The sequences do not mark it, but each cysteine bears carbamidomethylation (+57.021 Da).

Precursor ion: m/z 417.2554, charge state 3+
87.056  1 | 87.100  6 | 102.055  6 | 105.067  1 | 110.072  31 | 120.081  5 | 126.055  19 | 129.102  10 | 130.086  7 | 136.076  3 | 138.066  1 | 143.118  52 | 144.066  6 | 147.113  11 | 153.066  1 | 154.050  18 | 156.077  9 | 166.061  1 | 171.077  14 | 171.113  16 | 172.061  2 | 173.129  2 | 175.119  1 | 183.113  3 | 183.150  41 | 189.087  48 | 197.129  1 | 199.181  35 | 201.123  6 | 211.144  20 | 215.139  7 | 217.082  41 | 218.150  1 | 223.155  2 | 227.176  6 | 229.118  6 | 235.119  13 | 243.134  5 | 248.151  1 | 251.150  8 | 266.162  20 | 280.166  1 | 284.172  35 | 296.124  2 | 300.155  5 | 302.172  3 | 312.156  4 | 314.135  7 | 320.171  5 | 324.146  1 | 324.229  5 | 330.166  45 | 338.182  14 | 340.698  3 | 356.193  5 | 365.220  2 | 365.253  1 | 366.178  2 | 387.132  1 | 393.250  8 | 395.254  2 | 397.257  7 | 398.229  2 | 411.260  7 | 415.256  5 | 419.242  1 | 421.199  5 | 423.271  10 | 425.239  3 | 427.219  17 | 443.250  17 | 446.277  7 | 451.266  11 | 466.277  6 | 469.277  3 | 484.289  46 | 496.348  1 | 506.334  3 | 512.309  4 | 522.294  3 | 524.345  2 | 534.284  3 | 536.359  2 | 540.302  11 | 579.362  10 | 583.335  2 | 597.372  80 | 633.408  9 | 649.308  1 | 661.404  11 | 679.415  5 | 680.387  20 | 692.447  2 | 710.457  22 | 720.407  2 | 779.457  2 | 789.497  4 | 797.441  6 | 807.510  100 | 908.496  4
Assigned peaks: y7 (807.510); y5 (597.372); a2 (189.087); y4 (484.289); b3 (330.166); b2 (217.082); IP-CO internal (183.150); y2 (284.172); II-CO internal (199.181); H immonium (110.072); y6 (710.457); IP internal (211.144); y2-H2O (266.162); b4 (443.250); SLH internal (338.182); ISLH internal (451.266); b5 (540.302); PIISLH internal (661.404); y1 (147.113); y5-H2O (579.362); y1-H2O (129.102); LH internal (251.150); y3 (397.257); PIIS internal (411.260); EI-CO internal (215.139); y1-NH3 (130.086); E immonium (102.055); IS internal (201.123); y4-H2O (466.277); II internal (227.176); SLH-H2O internal (320.171); EI internal (243.134); IIP internal (324.229); a4 (415.256); a5 (512.309); b3-H2O (312.156); y7-H2O (789.497); b5-H2O (522.294); IS-H2O internal (183.113); b4-H2O (425.239); a3 (302.172); LH-CO internal (223.155); y7-H2O(2+) (395.254); IS-CO internal (173.129); PIISL internal (524.345); y6-H2O (692.447)
Possible peptides:
* SEIIPIISLHK (high)
Modified residues: none; Elemental formula: C58H100N14O16; Monoisotopic mass: 1248.7442 Da; Error: +0.2 ppm; Observed mass: 1248.744 Da
Likely also present: GIAVEVPHWIK [z=3] - b2 (171.113); y3 (446.277); y4 (583.335); y5 (680.387); y6 (779.457); y7 (908.496)

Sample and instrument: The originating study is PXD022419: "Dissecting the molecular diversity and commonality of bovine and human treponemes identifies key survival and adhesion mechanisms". Sample details: organism: Treponema phagedenis; material: cell pellet. Proteins were proteolysed with trypsin. The experiment used Q Exactive as its mass spectrometer.